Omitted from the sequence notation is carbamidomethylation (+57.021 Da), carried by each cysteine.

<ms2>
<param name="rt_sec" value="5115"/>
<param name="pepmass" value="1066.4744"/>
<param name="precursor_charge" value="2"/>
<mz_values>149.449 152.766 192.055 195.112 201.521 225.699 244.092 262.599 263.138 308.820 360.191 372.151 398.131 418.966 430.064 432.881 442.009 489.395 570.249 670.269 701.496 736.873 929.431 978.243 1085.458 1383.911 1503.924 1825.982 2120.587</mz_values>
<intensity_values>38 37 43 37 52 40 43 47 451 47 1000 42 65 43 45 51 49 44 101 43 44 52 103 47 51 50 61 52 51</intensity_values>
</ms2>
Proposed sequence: GNGDAVSSPTDTTPTQENPPF (60%)
Measured neutral mass: 2130.934 Da
Assigned peaks:
int. PP: 195.112
int. EN: 244.092
y2: 263.138
y3: 360.191
int. QEN: 372.151
b5-17: 398.131
int. PTQEN: 570.249
b8-18: 670.269
y8: 929.431
b12-17: 1085.458

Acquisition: Taxonomy: Sparus aurata. Sample details: material: skin mucus; treatment: hypoxia. Digestion was done with trypsin. MS instrument: Q Exactive.